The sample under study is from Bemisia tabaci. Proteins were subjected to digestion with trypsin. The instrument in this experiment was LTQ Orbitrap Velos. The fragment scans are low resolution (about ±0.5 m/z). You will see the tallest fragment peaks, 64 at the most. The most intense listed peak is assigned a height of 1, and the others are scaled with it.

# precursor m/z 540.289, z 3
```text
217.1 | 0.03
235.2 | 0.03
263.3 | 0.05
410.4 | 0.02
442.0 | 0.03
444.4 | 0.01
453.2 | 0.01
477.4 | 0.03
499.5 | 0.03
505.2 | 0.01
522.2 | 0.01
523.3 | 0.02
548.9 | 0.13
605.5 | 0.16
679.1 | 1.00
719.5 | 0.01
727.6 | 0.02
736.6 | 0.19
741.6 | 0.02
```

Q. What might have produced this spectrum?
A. FDFLVDYFKPLSK (near certain, 99%)

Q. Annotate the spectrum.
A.
* 217.1 = y2-NH3
* 235.2 = a2
* 263.3 = b2
* 410.4 = b3
* 499.5 = y8^2
* 548.9 = y9^2
* 605.5 = y10^2
* 679.1 = y11^2
* 736.6 = y12^2

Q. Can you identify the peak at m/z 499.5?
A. m/z 499.5, ion y8^2, the last 8 residues (DYFKPLSK), charge 2+.